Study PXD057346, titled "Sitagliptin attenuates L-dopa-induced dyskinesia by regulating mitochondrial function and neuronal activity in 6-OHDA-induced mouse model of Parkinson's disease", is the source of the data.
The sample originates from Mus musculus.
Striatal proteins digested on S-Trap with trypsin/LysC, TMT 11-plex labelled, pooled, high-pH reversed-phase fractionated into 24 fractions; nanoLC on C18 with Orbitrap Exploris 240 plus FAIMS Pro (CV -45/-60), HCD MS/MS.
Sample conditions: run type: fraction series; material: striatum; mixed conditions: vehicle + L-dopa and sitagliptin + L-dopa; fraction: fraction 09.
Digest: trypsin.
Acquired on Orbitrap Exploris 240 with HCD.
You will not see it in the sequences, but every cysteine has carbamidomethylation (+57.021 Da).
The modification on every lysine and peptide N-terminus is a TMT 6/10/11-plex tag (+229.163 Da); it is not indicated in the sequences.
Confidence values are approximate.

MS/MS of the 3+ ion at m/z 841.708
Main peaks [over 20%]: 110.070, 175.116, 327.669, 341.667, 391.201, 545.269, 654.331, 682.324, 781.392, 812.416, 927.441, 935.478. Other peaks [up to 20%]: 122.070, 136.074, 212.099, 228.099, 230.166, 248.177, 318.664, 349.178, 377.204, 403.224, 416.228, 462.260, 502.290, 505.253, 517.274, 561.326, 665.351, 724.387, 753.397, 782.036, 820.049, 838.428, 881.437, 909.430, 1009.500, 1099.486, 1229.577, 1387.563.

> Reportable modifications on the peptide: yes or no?
Yes - deamidation on N14.

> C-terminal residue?
Arginine (R)

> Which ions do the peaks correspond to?
175.12,y1
403.22,y3
502.29,y4
665.35,y5
812.42,y6
927.44,y7
1099.49,y9
416.23,b2
545.27,b3
682.32,b4
341.67,b4^2+
781.39,b5
391.20,b5^2+
1009.50,b7
505.25,b7^2+
909.43,y7-H2O
517.27,a3
654.33,a4
753.40,a5
110.07,immonium H
136.07,immonium Y
230.17,whole tag

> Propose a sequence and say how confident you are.
EGEHVIDQGDDGDN(+0.98)FYVIDR, 99%

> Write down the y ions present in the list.
y1, y3, y4, y5, y6, y7 and y9.

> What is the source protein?
cAMP-dependent protein kinase type II-beta regulatory subunit (Prkar2b, P31324), residues 175 to 194.

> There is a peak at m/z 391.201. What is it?
The signal at m/z 391.201 is annotated b5^2+: the first 5 residues (EGEHV), charge 2+.

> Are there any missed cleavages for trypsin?
Zero missed sites.